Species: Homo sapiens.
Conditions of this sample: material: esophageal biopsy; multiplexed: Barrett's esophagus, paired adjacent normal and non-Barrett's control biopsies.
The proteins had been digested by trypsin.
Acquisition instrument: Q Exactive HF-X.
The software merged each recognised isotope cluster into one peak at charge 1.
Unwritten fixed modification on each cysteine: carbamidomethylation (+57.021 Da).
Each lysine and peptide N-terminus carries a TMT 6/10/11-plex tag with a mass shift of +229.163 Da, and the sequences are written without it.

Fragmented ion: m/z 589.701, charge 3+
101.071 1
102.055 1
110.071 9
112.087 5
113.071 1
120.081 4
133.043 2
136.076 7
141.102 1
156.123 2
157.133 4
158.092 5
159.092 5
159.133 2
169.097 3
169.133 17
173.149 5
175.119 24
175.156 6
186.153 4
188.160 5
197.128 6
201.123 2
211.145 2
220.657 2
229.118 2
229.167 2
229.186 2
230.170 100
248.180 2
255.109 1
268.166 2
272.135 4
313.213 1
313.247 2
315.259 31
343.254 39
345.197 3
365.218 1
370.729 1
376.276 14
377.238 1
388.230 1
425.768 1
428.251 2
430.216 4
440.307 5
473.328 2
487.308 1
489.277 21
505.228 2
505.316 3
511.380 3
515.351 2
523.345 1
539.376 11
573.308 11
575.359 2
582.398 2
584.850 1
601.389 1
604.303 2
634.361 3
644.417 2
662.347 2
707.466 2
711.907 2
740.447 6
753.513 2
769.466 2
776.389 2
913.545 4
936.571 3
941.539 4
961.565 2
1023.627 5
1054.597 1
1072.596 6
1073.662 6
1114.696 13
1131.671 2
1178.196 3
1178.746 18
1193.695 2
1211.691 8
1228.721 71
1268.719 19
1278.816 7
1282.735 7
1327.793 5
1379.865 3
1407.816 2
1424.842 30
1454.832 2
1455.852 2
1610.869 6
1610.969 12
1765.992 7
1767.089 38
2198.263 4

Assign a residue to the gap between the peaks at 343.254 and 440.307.
Gap of 97.053 observed, consistent with residue mass 97.053 for proline (P).

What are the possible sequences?
LPVPAVKDTVNR
ID confidence: high

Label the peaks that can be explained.
tag ion 230.170
y9 1228.721
b1 343.254
precursor 1767.089
a1 315.259
y11 1424.842
y1 175.119
y4 489.277
b3 539.376
y9-NH3 1211.691
b8 1278.816
int(PAVKD) 740.447
y10 1327.793
y1-NH3 158.092
imm R-NH3 112.087
b2 440.307
y2-NH3 272.135
b9 1379.865
a3 511.380
int(VPA) 268.166
b5 707.466
y5 604.303
y8 1131.671
y6 961.565
b7 2+ 582.398
y11-NH3 1407.816
y3 388.230
int(PVPA) 365.218

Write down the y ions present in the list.
y1, y3, y4, y5, y6, y8, y9, y10 and y11.

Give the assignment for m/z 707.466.
At m/z 707.466 the ion is b5, which denotes the first 5 residues (LPVPA), charge 1+.

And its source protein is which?
Carnitine O-palmitoyltransferase 1, liver isoform (CPT1A, P50416), residues 174 to 185.

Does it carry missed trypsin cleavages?
Cleavage did not occur after K7; the total is 1.